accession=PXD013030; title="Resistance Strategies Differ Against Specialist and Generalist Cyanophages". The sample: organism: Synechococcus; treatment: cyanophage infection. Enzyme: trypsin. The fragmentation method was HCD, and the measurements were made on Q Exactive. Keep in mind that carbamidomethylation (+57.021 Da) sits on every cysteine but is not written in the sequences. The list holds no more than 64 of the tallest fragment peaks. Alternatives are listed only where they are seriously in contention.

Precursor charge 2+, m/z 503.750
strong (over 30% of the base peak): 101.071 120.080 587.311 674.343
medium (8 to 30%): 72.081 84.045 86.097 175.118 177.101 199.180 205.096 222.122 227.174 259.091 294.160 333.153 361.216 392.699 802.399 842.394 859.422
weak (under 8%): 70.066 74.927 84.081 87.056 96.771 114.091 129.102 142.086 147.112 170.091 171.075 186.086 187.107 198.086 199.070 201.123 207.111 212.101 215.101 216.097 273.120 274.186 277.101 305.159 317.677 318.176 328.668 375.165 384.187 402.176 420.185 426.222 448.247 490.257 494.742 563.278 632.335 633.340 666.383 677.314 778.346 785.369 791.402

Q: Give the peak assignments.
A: 175.118 -> y1 | 274.186 -> y2 | 361.216 -> y3 | 490.257 -> y4 | 587.311 -> y5 | 294.160 -> y5 2+ | 674.343 -> y6 | 802.399 -> y7 | 859.422 -> y8 | 205.096 -> b2 | 333.153 -> b3 | 420.185 -> b4 | 328.668 -> y6-H2O 2+ | 785.369 -> y7-NH3 | 392.699 -> y7-H2O 2+ | 842.394 -> y8-NH3 | 402.176 -> b4-H2O | 177.101 -> a2 | 305.159 -> a3 | 494.742 -> precursor-H2O 2+ | 186.086 -> internal GQ | 187.107 -> internal SV | 198.086 -> internal QS-H2O | 216.097 -> internal QS | 273.120 -> internal GQS | 70.066 -> imm(P) | 72.081 -> imm(V) | 84.045 -> imm(E-H2O) | 101.071 -> imm(Q) | 120.080 -> imm(F)

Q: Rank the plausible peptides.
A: FGQSPESVR
Reliability: 99%